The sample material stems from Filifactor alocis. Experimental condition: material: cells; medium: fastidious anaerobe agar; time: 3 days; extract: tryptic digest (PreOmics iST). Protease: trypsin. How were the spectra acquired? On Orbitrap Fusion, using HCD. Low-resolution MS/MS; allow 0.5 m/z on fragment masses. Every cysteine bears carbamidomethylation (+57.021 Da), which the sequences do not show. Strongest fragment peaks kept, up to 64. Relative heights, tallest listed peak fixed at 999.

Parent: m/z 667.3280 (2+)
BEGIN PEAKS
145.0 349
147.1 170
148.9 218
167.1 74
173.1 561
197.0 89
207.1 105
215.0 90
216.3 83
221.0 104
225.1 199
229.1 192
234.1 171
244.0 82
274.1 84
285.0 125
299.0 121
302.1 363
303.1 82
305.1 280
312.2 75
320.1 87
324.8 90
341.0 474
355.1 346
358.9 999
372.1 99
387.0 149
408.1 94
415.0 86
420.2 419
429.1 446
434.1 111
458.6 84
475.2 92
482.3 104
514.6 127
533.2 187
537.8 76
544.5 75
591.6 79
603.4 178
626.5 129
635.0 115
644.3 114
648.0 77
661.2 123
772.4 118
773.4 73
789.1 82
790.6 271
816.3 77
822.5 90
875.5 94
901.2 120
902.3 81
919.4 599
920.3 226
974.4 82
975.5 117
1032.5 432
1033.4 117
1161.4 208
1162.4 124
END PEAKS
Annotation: 147.1 = y1, 305.1 = y3, 420.2 = y4, 533.2 = y5, 661.2 = y6, 919.4 = y8, 1032.5 = y9, 1161.4 = y10, 173.1 = b2, 302.1 = b3, 415.0 = b4, 644.3 = y6-NH3, 145.0 = a2, 274.1 = a3, 920.3 = y8 isotope, 1033.4 = y9 isotope, 1162.4 = y10 isotope
Ranked matches:
#1 TAEIEEQLDSAK (98%)
Elemental formula: C55H92N14O24 | Error: +0.4 ppm | Share of listed intensity explained: 39% | Backbone bonds with an ion: 8 of 11 | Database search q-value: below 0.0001 | Protein: ATP synthase subunit b (atpF, D6GTQ6) | Location: 46-57 | Species: Filifactor alocis | Order taken from the database: T1-A2, S10-A11